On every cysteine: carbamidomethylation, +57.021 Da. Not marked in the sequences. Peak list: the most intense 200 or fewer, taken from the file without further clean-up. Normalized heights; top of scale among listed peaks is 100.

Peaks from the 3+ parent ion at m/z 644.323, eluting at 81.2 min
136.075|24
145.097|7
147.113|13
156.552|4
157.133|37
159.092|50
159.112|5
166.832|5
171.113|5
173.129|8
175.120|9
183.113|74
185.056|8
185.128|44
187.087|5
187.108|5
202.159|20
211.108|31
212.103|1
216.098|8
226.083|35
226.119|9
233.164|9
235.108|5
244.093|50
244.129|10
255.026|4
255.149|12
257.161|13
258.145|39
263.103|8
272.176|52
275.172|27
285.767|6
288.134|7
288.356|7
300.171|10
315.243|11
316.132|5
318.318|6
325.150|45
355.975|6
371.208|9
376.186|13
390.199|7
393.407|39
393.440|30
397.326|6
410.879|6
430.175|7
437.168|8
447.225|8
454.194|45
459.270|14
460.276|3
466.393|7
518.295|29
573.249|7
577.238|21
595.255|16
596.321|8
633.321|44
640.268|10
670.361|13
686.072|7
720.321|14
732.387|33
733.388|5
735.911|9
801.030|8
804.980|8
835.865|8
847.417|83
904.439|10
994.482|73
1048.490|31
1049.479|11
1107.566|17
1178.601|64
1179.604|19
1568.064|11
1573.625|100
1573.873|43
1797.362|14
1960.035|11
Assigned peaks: 147.113 y1 +K, 275.172 y2 +Q, 390.199 y3 +D, 518.295 y4 +K, 633.321 y5 +D, 732.387 y6 +V, 847.417 y7 +D, 994.482 y8 +F, 1107.566 y9 +L, 1178.601 y10 +A, 211.108 b2 +(pyro)-QV, 325.150 b3 +N, 454.194 b4 +E, 640.268 b5 +W, 257.161 y2-H2O, 258.145 y2-NH3, 187.087 y3-NH3++, 437.168 b4-NH3, 183.113 a2, 157.133 internal IA-CO, 185.128 internal IA, 216.098 internal NE-CO, 226.083 internal NE-H2O, 235.108 internal FD-CO, 244.093 internal NE, 244.129 internal DK, 263.103 internal FD, 272.176 internal WI-CO, 288.134 internal EW-CO, 300.171 internal WI, 316.132 internal EW, 371.208 internal WIA, 376.186 internal LFD, 430.175 internal NEW, 447.225 internal ALFD, 159.092 imm. W, 733.388 y6 iso1, 1179.604 y10 iso1
Potential peptides:
1. (pyro)-QVNEWIALFDVDKDQK	0.99
Modified residues: cyclisation to pyroglutamate on the N-terminus; Formula: C88H131N21O28; Explained intensity: 63%; Bond coverage: 14 of 15; Neutral mass: 1929.947 Da; Order taken from the database: Q1-V2

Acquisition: Taxon: Schistosoma mansoni. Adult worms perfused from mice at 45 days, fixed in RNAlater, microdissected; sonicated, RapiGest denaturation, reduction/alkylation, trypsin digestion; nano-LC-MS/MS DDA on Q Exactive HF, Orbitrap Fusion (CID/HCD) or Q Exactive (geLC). Sample details: material: esophageal fragment; time: adult, 45 days after mouse infection. Proteins were cut into peptides with trypsin.